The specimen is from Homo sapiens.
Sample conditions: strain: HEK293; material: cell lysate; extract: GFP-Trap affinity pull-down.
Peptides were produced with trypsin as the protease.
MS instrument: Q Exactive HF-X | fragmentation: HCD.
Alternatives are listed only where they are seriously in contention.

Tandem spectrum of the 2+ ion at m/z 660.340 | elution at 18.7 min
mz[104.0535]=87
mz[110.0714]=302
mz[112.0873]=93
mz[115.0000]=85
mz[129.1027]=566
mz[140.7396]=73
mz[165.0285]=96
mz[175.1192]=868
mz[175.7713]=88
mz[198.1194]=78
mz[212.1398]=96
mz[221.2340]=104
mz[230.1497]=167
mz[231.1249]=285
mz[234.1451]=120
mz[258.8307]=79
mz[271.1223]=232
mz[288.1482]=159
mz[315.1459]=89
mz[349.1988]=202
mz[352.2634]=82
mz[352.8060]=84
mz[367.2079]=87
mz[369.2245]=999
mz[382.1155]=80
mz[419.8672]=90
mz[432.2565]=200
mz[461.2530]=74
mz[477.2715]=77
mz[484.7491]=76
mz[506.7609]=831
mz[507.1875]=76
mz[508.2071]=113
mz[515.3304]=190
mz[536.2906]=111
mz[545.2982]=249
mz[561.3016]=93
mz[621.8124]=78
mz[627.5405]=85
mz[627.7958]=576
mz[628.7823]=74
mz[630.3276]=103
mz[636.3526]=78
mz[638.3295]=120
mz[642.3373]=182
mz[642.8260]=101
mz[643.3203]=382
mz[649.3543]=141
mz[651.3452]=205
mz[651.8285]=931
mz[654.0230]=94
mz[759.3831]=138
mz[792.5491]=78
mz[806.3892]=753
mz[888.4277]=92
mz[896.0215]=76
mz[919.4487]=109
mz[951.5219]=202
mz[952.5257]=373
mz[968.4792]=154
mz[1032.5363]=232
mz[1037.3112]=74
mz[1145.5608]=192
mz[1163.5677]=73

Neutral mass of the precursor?
1318.665 Da; that is (m/z − 1.00728) times 2.

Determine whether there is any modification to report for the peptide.
No, none to report.

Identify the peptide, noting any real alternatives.
MRLTQEEKER
Match confidence: 99%

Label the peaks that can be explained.
y1 = 175.1192, y3 = 432.2565, y4 = 561.3016, y7 = 919.4487, y8 = 1032.5363, b2 = 288.1482, b6 = 759.3831, b7 = 888.4277, b9 = 1145.5608, b2-NH3 = 271.1223, p-H2O²⁺ = 651.3452, p-NH3²⁺ = 651.8285, imm M = 104.0535, imm R-NH3 = 112.0873

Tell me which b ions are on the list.
b2, b6, b7 and b9.

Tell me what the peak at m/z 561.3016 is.
m/z 561.3016: y4, the last 4 residues (EKER), charge 1+.